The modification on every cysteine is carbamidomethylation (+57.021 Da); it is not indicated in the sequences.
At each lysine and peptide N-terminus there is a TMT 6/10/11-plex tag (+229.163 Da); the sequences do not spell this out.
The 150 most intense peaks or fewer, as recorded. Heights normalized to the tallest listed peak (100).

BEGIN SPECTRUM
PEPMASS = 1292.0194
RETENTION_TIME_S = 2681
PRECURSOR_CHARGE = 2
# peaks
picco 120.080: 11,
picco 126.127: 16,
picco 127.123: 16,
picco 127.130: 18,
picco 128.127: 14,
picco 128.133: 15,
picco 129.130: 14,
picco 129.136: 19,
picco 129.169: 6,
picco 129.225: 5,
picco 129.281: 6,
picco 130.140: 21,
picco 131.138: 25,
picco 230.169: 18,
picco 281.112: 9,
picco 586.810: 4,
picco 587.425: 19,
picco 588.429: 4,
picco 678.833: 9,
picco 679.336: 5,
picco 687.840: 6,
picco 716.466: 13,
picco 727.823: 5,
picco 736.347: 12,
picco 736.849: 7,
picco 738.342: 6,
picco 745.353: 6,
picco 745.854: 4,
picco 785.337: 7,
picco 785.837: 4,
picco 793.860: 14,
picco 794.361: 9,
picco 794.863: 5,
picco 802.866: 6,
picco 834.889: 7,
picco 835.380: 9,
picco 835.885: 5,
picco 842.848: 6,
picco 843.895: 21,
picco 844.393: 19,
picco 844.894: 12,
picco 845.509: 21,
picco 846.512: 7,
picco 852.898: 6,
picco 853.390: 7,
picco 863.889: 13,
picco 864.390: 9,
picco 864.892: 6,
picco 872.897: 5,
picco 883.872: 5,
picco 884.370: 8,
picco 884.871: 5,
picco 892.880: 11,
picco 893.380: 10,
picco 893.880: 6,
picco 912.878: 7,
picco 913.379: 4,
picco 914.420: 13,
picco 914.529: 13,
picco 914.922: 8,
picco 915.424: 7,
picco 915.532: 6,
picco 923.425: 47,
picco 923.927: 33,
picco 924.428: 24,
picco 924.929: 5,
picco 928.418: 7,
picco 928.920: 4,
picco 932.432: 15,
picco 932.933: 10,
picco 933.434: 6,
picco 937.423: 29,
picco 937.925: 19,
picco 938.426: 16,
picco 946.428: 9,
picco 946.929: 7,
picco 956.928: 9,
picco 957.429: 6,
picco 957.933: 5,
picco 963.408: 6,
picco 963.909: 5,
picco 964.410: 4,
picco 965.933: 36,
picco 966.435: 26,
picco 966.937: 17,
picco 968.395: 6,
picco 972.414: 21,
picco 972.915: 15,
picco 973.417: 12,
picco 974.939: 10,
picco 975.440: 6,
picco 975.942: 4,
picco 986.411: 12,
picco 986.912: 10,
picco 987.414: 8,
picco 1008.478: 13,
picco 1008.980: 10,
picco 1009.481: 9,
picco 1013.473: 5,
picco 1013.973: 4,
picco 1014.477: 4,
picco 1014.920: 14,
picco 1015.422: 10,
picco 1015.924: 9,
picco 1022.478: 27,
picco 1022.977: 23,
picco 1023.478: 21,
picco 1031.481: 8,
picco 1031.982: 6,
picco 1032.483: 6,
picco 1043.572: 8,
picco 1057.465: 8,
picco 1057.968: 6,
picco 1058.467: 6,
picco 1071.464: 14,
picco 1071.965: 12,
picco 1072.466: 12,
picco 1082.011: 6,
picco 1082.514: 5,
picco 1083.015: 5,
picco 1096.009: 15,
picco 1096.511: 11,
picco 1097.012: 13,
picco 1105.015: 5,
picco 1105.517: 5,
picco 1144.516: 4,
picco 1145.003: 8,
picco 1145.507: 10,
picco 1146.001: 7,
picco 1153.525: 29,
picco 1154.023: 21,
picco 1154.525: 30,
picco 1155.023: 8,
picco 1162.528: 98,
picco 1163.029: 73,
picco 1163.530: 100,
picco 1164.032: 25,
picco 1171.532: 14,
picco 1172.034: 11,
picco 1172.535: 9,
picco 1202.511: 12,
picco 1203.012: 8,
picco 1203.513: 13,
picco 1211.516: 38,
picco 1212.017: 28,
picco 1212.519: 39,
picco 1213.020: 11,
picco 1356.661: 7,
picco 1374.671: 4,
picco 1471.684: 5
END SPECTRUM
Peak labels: immonium F (120.080); reporter ion (126.127); reporter ion (127.123); reporter ion (127.130); reporter ion (128.127); reporter ion (128.133); reporter ion (129.130); reporter ion (129.136); reporter ion (130.140); reporter ion (131.138); tag ion (230.169); y_2 (281.112); b_1 (587.425); b_1 M+1 (588.429); b_2 (716.466); b_8-H3PO4(2+) (727.823); b_3 (845.509); b_3 M+1 (846.512); b_4-H3PO4 (914.529); b_4-H3PO4 M+1 (915.532); b_5-H3PO4 (1043.572)
Likeliest peptide: KEES[+79.9663]EES[+79.9663]DEDMGFGLFD via the M+1 peak, high
PTMs: phosphorylation on S4 and phosphorylation on S7 | Calculated monoisotopic mass: 2581.0262 Da | Bond coverage: 4 of 16

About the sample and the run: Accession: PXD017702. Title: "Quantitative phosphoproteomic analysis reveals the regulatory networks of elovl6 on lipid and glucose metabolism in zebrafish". The analysed material came from Danio rerio. Sample conditions: material: liver; extract: IMAC phosphopeptide enrichment; tmt mix: wild type and elovl6 knockout livers. Digestion: trypsin. Fragmentation: HCD; instrument: Q Exactive Plus.